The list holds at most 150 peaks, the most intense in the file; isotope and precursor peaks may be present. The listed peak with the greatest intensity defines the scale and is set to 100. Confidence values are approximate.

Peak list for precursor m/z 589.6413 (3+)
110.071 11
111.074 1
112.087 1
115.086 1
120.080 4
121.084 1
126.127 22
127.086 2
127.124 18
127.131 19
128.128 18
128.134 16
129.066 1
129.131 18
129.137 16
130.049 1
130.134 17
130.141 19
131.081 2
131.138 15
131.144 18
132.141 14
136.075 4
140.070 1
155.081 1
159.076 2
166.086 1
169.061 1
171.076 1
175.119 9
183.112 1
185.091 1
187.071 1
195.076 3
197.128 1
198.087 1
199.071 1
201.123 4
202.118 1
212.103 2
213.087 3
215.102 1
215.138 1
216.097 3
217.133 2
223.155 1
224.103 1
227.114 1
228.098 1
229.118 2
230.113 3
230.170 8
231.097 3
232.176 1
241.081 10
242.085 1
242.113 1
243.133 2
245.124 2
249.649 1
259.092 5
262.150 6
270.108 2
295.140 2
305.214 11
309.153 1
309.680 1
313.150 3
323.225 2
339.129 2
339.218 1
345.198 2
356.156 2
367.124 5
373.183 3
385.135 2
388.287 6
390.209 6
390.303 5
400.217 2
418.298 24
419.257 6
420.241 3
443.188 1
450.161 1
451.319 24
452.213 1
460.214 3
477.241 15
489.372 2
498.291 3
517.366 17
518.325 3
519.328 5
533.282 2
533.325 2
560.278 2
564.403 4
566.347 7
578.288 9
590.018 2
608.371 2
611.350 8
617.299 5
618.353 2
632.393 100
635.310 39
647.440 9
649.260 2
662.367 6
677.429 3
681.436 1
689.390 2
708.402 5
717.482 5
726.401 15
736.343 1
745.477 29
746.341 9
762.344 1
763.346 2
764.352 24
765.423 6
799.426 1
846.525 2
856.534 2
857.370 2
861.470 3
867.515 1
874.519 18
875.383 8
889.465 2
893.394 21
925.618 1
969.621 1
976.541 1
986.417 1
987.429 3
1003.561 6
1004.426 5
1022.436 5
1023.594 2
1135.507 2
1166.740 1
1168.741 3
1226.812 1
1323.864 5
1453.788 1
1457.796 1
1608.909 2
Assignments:
y1: 175.119
y2: 262.150
y3: 390.209
y4: 477.241
y5: 578.288
y6: 635.310
y7: 764.352
y8: 893.394
y9: 1022.436
b1: 418.298
b2: 517.366
b3: 632.393
b4: 745.477
b5: 874.519
b6: 1003.561
y2-NH3: 245.124
y3-NH3: 373.183
y4-NH3: 460.214
y5-H2O: 560.278
y6-H2O: 617.299
y6-H2O 2+: 309.153
y7-H2O: 746.341
y8-H2O: 875.383
y9-H2O: 1004.426
a1: 390.303
a2: 489.372
a4: 717.482
a5: 846.525
internal GT-CO: 131.081
internal GT: 159.076
internal EG-H2O: 169.061
internal EG: 187.071
internal SQ-H2O: 198.087
internal DL-CO: 201.123
internal VD: 215.102
internal LE-CO: 215.138
internal SQ: 216.097
internal DL: 229.118
internal EE-CO: 231.097
internal EE-H2O: 241.081
internal LE: 243.133
internal EE: 259.092
imm(R-NH3): 112.087
intact tag: 305.214
reporter ion: 126.127
reporter ion: 127.124
reporter ion: 127.131
reporter ion: 128.128
reporter ion: 128.134
reporter ion: 129.131
reporter ion: 129.137
reporter ion: 130.134
reporter ion: 130.141
reporter ion: 131.138
reporter ion: 131.144
reporter ion: 132.141
internal EE-H2O M+1: 242.085
Suggested sequence: (tmtpro)-LVDLEEEGTSQSR
Posterior probability: 99%
Other contenders: none
Modifications: a TMTpro tag on the N-terminus
Share of listed intensity explained: 71%
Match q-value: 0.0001
Protein match: Synaptopodin (Synpo, Q8CC35)
Protein's organism: Mus musculus
Residues the ladder does not order: none

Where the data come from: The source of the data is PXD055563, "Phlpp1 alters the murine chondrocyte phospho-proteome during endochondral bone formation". The material is from Mus musculus. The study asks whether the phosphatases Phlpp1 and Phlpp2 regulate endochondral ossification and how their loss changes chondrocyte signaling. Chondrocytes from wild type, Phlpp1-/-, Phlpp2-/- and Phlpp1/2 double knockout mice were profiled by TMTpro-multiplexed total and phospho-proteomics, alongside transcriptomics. Conditions of this sample: material: chondrocytes; extract: total protein (unenriched); fraction: 04. Protease used: trypsin. The instrument was Orbitrap Fusion Lumos.